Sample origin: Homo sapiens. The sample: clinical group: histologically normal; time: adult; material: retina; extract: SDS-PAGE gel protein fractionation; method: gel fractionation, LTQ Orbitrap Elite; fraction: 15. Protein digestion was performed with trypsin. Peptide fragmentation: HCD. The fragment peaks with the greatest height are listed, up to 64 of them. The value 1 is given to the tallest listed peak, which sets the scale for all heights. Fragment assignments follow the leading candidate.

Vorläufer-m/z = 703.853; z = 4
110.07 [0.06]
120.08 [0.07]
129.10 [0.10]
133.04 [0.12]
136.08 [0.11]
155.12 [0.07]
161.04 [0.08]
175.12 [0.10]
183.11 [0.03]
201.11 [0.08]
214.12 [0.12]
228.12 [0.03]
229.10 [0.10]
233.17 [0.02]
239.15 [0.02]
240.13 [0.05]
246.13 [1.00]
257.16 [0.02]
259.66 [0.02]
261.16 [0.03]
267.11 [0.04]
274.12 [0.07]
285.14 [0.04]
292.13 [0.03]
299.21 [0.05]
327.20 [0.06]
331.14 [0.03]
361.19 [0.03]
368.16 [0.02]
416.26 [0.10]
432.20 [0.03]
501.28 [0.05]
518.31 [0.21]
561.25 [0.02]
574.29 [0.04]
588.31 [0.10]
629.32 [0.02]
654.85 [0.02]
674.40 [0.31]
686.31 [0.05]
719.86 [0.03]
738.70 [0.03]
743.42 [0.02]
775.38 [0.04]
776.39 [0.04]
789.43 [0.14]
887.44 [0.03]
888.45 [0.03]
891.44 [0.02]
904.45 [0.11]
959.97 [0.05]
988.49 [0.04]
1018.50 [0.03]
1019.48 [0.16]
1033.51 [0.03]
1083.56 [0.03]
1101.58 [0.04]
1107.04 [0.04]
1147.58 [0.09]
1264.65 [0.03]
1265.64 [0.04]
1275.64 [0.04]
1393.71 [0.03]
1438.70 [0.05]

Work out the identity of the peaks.
y1+: 175.12
y4+: 518.31
y4++: 259.66
y6+: 674.40
y7+: 789.43
y8+: 904.45
y9+: 1019.48
y10+: 1147.58
y10++: 574.29
y11+: 1275.64
y12+: 1438.70
y12++: 719.86
y13++: 776.39
y15++: 891.44
y16++: 959.97
y17++: 1033.51
y18++: 1107.04
b2+: 274.12
b3+: 331.14
y2-NH3+: 257.16
y4-NH3+: 501.28
y11-H2O++: 629.32
b15-H2O++: 888.45
a1+: 133.04
a2+: 246.13
internal-GGV: 214.12
internal-IF-CO: 233.17
internal-IF: 261.16
internal-HE: 267.11
internal-FH: 285.14
internal-YQ: 292.13
internal-IGGV: 327.20
internal-HET: 368.16
internal-FFH: 432.20
internal-FFHE: 561.25
imm. H: 110.07
imm. F: 120.08
imm. Y: 136.08

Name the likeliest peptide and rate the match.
{"C(cam)IGGVIFFHETLYQKDDN(deam)GVPFVR": 0.99}

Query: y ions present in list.
y1, y4, y6, y7, y8, y9, y10, y11, y12, y13, y15, y16, y17 and y18.

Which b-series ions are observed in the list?
b2 and b3.

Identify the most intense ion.
m/z 246.13 is assigned as a2+, that is, the first 2 residues (CI), charge 1+, minus CO.